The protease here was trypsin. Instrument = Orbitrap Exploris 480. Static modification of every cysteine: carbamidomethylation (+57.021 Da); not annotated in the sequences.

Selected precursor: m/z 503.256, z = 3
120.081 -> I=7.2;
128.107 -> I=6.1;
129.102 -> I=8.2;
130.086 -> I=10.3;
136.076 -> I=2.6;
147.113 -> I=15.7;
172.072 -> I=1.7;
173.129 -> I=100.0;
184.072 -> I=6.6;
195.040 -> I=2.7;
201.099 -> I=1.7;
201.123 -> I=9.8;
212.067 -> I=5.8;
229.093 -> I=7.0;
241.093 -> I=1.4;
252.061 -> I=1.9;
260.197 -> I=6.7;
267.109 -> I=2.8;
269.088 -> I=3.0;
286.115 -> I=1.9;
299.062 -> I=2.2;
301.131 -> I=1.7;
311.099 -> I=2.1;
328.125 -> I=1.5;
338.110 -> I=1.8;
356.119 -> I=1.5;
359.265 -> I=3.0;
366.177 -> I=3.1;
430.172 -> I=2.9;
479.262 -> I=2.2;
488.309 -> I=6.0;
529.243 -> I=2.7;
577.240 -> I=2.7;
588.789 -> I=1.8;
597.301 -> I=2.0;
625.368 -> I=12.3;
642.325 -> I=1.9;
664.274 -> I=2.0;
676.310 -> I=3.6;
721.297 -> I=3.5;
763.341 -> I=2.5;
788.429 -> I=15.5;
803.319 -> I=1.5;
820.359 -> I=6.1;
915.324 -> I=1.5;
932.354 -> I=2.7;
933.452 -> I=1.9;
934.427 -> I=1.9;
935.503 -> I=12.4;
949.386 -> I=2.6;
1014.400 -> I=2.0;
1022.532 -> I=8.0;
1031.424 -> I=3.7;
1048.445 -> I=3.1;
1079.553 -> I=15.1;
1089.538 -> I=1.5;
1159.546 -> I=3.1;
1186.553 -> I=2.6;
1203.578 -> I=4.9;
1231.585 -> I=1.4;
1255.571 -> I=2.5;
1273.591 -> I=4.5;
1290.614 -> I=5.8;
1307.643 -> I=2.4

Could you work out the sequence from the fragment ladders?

The precursor has m/z 503.256 and charge 3+, which gives a neutral mass of 1506.746 Da.

y ions read from the C-terminal end; the starting point is water plus a proton (19.018):
y1 147.113: +128.095 = K
y2 260.197: +113.084 = L/I
y3 359.265: +99.068 = V
y4 488.309: +129.044 = E
y5 625.368: +137.059 = H
y6 788.429: +163.061 = Y
y7 935.503: +147.074 = F
y8 1022.532: +87.029 = S
y9 1079.553: +57.021 = G
y11 1307.643: +228.090 = a gap consistent with M + P, or N + N
How far from the last y ion to MH+? 200.11 = a gap consistent with L/I + S, or T + V

Sequence with mass gaps: [gap 200.11][gap 228.090]GSFYHEVLK. Any L could be I.

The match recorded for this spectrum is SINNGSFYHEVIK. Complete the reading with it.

The gap of 200.11 is SI, calculated 200.116.
The gap of 228.090 is NN, calculated 228.086.
The whole peptide comes to 1506.747 Da, against 1506.746 measured.

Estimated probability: 0.99
Assigned peaks: 147.113 -> y1, 260.197 -> y2, 359.265 -> y3, 488.309 -> y4, 625.368 -> y5, 788.429 -> y6, 935.503 -> y7, 1022.532 -> y8, 1079.553 -> y9, 597.301 -> y10 2+, 1307.643 -> y11, 201.123 -> b2, 129.102 -> y1-H2O, 130.086 -> y1-NH3, 588.789 -> y10-NH3 2+, 1290.614 -> y11-NH3, 173.129 -> a2, 172.072 -> int NG, 201.099 -> int NN-CO, 229.093 -> int NN, 267.109 -> int HE, 286.115 -> int NNG, 301.131 -> int YH, 366.177 -> int HEV, 430.172 -> int YHE, 479.262 -> int HEVI, 529.243 -> int YHEV, 577.240 -> int FYHE, 120.081 -> imm F, 136.076 -> imm Y